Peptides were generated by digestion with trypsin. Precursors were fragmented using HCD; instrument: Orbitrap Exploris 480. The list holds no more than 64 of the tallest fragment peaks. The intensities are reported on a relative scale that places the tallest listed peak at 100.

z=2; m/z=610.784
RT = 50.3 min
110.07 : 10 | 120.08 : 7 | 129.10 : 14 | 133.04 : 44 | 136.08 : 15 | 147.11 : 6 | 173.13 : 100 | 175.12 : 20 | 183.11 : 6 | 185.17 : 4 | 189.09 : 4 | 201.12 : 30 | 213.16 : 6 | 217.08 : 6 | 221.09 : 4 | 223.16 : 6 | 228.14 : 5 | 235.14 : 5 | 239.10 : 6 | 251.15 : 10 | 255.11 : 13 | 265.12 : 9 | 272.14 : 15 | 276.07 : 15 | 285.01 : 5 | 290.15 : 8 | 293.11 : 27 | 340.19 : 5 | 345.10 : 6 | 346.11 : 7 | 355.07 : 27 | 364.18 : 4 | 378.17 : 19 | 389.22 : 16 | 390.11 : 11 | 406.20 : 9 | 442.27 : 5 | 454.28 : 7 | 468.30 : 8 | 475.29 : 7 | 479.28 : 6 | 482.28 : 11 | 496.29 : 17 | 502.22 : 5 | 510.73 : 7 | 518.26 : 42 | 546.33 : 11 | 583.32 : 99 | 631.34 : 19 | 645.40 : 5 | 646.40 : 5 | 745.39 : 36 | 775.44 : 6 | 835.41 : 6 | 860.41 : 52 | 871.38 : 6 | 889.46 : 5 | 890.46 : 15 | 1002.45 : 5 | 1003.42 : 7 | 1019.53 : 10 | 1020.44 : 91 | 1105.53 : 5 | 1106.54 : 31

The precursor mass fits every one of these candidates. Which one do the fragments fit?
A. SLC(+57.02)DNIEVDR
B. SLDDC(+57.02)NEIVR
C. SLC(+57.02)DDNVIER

SLC(+57.02)DNIEVDR, candidate A. The number of matched b and y ions is 10 for A, 4 for B and 6 for C.

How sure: very high, 99%
Assigned peaks: 133.04 Imm-C(cam), 173.13 a2, 175.12 y1, 183.11 b2-H2O, 201.12 b2, 228.14 int NI, 272.14 y2-H2O, 276.07 int C(+57.02)D, 290.15 y2, 389.22 y3, 390.11 int C(+57.02)DN, 510.73 y8++, 518.26 y4, 631.34 y5, 745.39 y6, 860.41 y7, 1003.42 y8-NH3, 1020.44 y8